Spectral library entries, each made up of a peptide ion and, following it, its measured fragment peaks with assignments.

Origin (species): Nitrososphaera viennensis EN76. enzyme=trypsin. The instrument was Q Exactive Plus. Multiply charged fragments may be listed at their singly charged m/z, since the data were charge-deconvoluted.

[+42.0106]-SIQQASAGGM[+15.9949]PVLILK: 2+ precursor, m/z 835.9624
BEGIN PEAKS
m/z 120.081 (32.5)
m/z 129.067 (5.2) int AG
m/z 129.102 (69.7) y1-H2O
m/z 130.086 (11.0) y1-NH3
m/z 136.076 (18.5)
m/z 138.997 (5.2)
m/z 147.113 (48.6) y1
m/z 148.423 (5.2)
m/z 196.145 (5.1)
m/z 197.129 (5.3) int PV
m/z 200.140 (51.0)
m/z 207.111 (5.2)
m/z 218.149 (9.6)
m/z 223.375 (10.3)
m/z 225.123 (100.0) b2-H2O
m/z 228.134 (18.1)
m/z 239.112 (9.3)
m/z 240.098 (9.8)
m/z 240.133 (5.6)
m/z 242.150 (54.1) int IQ
m/z 243.110 (5.6)
m/z 243.134 (26.3) b2
m/z 257.124 (50.0) int QQ
m/z 260.161 (18.5)
m/z 260.196 (68.6) y2
m/z 310.214 (6.4) int PVL
m/z 311.135 (6.4)
m/z 328.161 (10.4) int QQA
m/z 353.182 (12.2) b3-H2O
m/z 370.208 (16.6) int IQQ
m/z 371.193 (54.4) b3
m/z 373.282 (47.7) y3
m/z 380.158 (6.2)
m/z 482.222 (10.5) b4-NH3
m/z 486.367 (18.0) y4
m/z 499.252 (35.5) b4
m/z 570.287 (64.5) b5
m/z 682.485 (45.7) y6
m/z 822.549 (12.3) y8-CH4SO
m/z 879.572 (16.0)
m/z 943.565 (44.4) y9
m/z 950.598 (8.4) y10-CH4SO
m/z 1004.288 (6.7)
m/z 1014.587 (18.8)
m/z 1037.637 (18.6) y11-CH4SO
m/z 1038.626 (8.4)
m/z 1041.556 (8.2)
m/z 1101.637 (48.6) y11
m/z 1108.664 (13.1)
m/z 1172.658 (14.1) y12
m/z 1220.732 (6.5)
END PEAKS
Assignment confidence: very high, 99%

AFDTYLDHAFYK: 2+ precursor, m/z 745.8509
BEGIN PEAKS
m/z 110.072 (3.8) imm H
m/z 120.081 (74.7) imm F
m/z 129.102 (26.0) y1-H2O
m/z 130.086 (14.2) y1-NH3
m/z 136.076 (46.1) imm Y
m/z 147.113 (25.7) y1
m/z 175.119 (4.4)
m/z 189.087 (6.2) int DT-CO
m/z 191.118 (100.0) a2
m/z 192.102 (6.4)
m/z 209.104 (4.8) int HA
m/z 217.081 (12.9) int DT
m/z 219.113 (42.5) b2
m/z 235.108 (2.6) int FD-CO
m/z 237.123 (17.1) int TY-CO
m/z 244.093 (3.3)
m/z 253.092 (2.8) int DH
m/z 262.155 (2.8)
m/z 263.103 (14.5) int FD
m/z 265.118 (10.6) int TY
m/z 310.176 (20.5) y2
m/z 324.130 (6.7) int DHA
m/z 334.140 (29.2) b3
m/z 337.155 (3.2)
m/z 346.140 (3.5) int FDT-H2O
m/z 356.171 (2.5) int HAF
m/z 362.134 (7.5) int DTY-H2O
m/z 364.150 (4.3) int FDT
m/z 380.146 (3.3) int DTY
m/z 390.166 (3.4)
m/z 417.176 (7.9) b4-H2O
m/z 435.188 (13.1) b4
m/z 437.213 (4.1) int LDHA
m/z 451.183 (2.9)
m/z 457.243 (14.6) y3
m/z 471.198 (4.5) int DHAF
m/z 528.282 (14.3) y4
m/z 535.218 (2.9)
m/z 584.280 (6.2)
m/z 598.249 (2.5) b5
m/z 600.277 (3.7)
m/z 601.401 (4.9)
m/z 634.260 (2.6)
m/z 665.341 (23.6) y5
m/z 701.328 (6.8) y11-H2O++
m/z 710.335 (2.5) y11++
m/z 780.367 (25.9) y6
m/z 816.353 (7.2)
m/z 848.386 (3.4)
m/z 870.504 (15.5)
m/z 871.507 (18.9)
m/z 893.451 (33.4) y7
m/z 935.417 (3.2)
m/z 963.421 (15.6) b8
m/z 983.607 (5.6)
m/z 984.580 (4.2)
m/z 1034.448 (4.5)
m/z 1056.513 (28.1) y8
m/z 1082.663 (2.9)
m/z 1157.562 (24.1) y9
m/z 1181.542 (4.6)
m/z 1254.583 (7.6) y10-H2O
m/z 1255.568 (2.7) y10-NH3
m/z 1272.588 (41.9) y10
END PEAKS
Assignment confidence: very high, 99%

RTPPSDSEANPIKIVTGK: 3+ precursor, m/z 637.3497
BEGIN PEAKS
m/z 147.112 (17.6) y1
m/z 183.149 (16.6)
m/z 204.134 (18.6) y2
m/z 258.158 (6.8) b2
m/z 276.358 (8.0)
m/z 305.182 (44.4) y3
m/z 319.981 (7.9)
m/z 404.251 (11.4) y4
m/z 517.333 (13.2) y5
m/z 539.292 (13.7) b5
m/z 645.428 (11.6) y6
m/z 654.320 (53.4) b6
m/z 741.351 (13.0) b7
m/z 790.423 (9.1)
m/z 855.567 (100.0) y8
m/z 870.395 (46.3) b8
m/z 941.430 (17.1) b9
m/z 946.412 (9.5)
m/z 980.017 (8.0)
m/z 1055.473 (70.6) b10
m/z 1250.747 (9.7)
m/z 1532.562 (8.6)
m/z 1745.738 (8.3)
END PEAKS
Assignment confidence: very high, 99%